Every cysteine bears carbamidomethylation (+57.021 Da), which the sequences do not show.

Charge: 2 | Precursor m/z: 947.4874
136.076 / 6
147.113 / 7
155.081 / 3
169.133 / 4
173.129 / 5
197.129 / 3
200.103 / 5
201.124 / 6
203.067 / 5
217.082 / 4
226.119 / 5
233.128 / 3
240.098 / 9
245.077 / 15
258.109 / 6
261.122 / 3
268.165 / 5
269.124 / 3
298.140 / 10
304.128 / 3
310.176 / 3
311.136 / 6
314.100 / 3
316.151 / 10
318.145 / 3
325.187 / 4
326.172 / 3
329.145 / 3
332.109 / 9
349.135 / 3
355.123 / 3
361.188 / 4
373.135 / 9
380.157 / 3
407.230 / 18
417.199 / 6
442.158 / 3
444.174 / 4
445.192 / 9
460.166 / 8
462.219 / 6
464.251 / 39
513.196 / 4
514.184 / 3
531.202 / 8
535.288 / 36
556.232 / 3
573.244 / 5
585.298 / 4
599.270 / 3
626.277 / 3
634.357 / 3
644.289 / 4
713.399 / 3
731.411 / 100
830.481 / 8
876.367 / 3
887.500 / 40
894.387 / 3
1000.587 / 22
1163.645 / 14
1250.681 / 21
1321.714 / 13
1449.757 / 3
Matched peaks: 147.113: y1 +K, 310.176: y2 +Y, 407.230: y3 +P, 464.251: y4 +G, 535.288: y5 +A, 634.357: y6 +V, 731.411: y7 +P, 830.481: y8 +V, 887.500: y9 +G, 1000.587: y10 +L, 1163.645: y11 +Y, 1250.681: y12 +S, 1321.714: y13 +A, 201.124: b2 +LS, 316.151: b3 +D, 445.192: b4 +E, 644.289: b6 +QA, 894.387: b8 +SY, 298.140: b3-H2O, 556.232: b5-NH3, 626.277: b6-H2O, 876.367: b8-H2O, 173.129: a2, 417.199: a4, 155.081: internal GP, 169.133: internal VP-CO, 197.129: internal VP, 200.103: internal QA, 203.067: internal SD, 217.082: internal DE-CO, 226.119: internal AGP, 233.128: internal PY-CO, 240.098: internal EQ-H2O, 245.077: internal DE, 258.109: internal EQ, 261.122: internal PY, 268.165: internal PVA, 311.136: internal EQA-H2O, 314.100: internal SDE-H2O, 318.145: internal GPY, 325.187: internal PVAG, 329.145: internal EQA, 332.109: internal SDE, 355.123: internal DEQ-H2O, 373.135: internal DEQ, 444.174: internal DEQA, 460.166: internal SDEQ, 136.076: imm Y
Plausible peptides:
#1 LSDEQASYLGVPVAGPYK	99%
Mods: none
Calculated mass: 1892.9520 Da
Error: +4.4 ppm
Intensity explained: 89%
Protein match: Adenosylhomocysteinase (ahcy-1, P27604)
Residues: 414-431
Organism: Caenorhabditis elegans
Measured neutral mass: 1892.960 Da

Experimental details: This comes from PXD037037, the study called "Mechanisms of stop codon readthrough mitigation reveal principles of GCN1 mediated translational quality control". The study's record names Caenorhabditis elegans and Homo sapiens. Digest: trypsin. Fragmentation: HCD; instrument: Q Exactive HF.